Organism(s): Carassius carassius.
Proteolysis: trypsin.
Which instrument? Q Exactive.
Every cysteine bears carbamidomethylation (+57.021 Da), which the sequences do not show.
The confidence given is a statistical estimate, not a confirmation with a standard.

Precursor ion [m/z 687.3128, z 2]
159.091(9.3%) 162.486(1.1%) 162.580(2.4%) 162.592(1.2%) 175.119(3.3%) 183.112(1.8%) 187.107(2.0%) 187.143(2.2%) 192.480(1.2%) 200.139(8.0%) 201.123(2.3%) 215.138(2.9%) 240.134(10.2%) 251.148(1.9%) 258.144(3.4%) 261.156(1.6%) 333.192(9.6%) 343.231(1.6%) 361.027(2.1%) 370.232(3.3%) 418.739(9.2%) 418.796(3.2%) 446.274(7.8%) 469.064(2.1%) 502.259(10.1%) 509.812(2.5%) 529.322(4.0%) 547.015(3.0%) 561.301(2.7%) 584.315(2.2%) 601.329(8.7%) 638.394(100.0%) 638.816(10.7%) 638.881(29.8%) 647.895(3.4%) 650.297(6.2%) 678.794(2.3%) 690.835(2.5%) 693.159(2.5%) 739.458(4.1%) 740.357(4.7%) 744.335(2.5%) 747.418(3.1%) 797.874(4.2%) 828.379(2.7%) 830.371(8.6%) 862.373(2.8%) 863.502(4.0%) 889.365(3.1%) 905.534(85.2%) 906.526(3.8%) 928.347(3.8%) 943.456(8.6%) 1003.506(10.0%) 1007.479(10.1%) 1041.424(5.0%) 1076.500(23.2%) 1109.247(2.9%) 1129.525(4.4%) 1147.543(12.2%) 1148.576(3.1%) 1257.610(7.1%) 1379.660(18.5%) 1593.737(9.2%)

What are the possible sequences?
KAS[Phospho]MESVDLWK, probability 90%; KASMES[Phospho]VDLWK, probability 5%

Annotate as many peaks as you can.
{"immonium W": 159.091, "b2-NH3": 183.112, "b2": 200.139, "y2": 333.192, "y3": 446.274, "y4": 561.301, "prec-NH3^2": 678.794, "b8-H3PO4": 830.371, "b8": 928.347, "b9-H3PO4": 943.456, "y8": 1007.479, "b9": 1041.424, "y9-H3PO4": 1076.500, "b10-H3PO4": 1129.525, "y10-H3PO4": 1147.543}

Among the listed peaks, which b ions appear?
b2, b8 and b9.

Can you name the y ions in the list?
y2, y3, y4 and y8.

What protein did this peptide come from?
G-protein-signaling modulator 1b (gpsm1b, A0A6P6MIY7, Carassius auratus), residues 402 to 412.

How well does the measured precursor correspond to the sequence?
m/z (calc) = 687.3122; error = +0.9 ppm.